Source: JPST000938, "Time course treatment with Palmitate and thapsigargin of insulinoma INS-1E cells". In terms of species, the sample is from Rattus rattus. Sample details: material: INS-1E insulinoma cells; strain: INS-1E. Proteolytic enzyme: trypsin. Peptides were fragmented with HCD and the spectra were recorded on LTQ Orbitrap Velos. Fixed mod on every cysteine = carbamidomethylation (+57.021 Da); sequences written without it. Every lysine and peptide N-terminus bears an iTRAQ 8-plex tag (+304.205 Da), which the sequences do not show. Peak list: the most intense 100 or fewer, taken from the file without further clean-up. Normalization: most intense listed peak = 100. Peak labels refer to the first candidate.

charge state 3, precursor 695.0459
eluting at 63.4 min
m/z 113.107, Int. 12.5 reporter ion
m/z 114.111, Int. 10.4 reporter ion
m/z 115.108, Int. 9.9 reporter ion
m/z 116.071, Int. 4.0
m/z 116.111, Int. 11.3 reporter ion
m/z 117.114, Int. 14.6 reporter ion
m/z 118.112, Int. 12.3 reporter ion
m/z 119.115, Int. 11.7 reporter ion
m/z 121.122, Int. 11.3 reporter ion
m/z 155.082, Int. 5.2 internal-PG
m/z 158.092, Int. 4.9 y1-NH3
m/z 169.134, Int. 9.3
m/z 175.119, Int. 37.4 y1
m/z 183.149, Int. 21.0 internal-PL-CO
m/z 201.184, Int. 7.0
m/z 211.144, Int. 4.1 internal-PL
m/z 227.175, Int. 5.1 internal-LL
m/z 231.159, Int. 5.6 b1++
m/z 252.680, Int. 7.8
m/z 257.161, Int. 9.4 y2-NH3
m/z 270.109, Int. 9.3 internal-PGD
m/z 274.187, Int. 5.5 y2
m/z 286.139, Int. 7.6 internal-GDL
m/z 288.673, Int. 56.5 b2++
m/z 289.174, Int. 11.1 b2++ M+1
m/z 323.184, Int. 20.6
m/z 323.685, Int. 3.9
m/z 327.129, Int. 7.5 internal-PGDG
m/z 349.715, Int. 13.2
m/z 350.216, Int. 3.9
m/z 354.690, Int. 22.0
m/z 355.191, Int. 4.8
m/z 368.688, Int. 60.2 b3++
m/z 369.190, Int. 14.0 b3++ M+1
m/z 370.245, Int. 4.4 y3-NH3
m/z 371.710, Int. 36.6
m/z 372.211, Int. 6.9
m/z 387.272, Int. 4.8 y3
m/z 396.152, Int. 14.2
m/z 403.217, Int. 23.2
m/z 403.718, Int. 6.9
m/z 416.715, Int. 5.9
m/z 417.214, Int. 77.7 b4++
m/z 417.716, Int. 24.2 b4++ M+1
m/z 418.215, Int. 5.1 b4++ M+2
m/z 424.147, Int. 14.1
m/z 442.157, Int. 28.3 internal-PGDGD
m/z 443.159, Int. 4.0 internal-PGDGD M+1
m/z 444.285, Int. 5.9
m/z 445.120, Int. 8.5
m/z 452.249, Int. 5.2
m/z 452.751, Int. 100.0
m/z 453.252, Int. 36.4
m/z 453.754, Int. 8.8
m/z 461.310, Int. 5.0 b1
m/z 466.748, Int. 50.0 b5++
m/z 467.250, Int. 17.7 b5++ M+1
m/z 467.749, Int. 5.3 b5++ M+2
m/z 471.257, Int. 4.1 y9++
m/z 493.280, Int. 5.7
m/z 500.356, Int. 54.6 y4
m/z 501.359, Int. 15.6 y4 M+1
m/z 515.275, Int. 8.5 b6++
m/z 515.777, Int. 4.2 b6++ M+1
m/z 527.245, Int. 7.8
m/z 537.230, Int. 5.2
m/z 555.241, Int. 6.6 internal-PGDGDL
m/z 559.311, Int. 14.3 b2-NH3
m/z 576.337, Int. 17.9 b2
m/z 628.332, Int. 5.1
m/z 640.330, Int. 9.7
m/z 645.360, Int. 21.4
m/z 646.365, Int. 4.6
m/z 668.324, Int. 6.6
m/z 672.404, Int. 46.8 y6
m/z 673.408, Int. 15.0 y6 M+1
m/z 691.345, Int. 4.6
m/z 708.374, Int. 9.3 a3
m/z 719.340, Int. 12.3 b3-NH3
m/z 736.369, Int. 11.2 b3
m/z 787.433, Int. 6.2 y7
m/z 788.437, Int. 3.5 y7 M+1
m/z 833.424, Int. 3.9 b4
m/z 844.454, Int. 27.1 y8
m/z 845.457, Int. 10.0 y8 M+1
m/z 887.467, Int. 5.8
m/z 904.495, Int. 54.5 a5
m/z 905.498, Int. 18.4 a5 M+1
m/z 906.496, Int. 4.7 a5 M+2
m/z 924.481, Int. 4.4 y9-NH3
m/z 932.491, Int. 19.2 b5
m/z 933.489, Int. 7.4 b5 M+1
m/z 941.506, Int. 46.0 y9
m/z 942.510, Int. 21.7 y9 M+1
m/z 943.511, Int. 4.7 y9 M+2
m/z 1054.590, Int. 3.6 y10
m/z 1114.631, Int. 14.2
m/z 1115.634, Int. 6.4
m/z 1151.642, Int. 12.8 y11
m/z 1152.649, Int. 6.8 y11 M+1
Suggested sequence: RDCPVPLPGDGDLLVR, 99%
PTMs: only the fixed ones
Elemental formula: C83[13C]7H151N26[15N]O27S
Matched intensity: 69%
From protein: 15-oxoprostaglandin 13-reductase (Ptgr3, D4A264)
Location: 53-68
Order not shown by the fragments: G11-D12